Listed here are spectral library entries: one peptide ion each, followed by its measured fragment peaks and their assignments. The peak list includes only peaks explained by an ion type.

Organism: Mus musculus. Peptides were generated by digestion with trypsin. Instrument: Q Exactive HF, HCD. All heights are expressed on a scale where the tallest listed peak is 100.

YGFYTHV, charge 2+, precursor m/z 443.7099
193.098:25 a2
211.119:5 int. TH-CO
221.094:25 b2
237.135:9 y2-H2O
239.114:25 int. TH
255.145:100 y2
283.145:7 int. FY-CO
311.139:5 int. FY
338.183:7 y3-H2O
356.193:44 y3
368.161:8 b3
384.167:5 int. YTH-H2O
402.178:11 int. YTH
469.207:4 int. GFYT
501.246:5 y4-H2O
519.257:30 y4
549.246:5 int. FYTH
666.326:23 y5
705.336:10 y6-H2O
723.347:63 y6
Confidence: 99%

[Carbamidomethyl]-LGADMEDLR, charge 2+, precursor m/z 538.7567
143.118:100 a1
175.119:9 y1
200.140:6 a2
228.135:18 b2
288.203:45 y2
403.230:6 y3
414.199:5 b4
532.273:7 y4
663.314:24 y5
778.341:23 y6
849.378:27 y7
906.400:68 y8
Confidence: 85%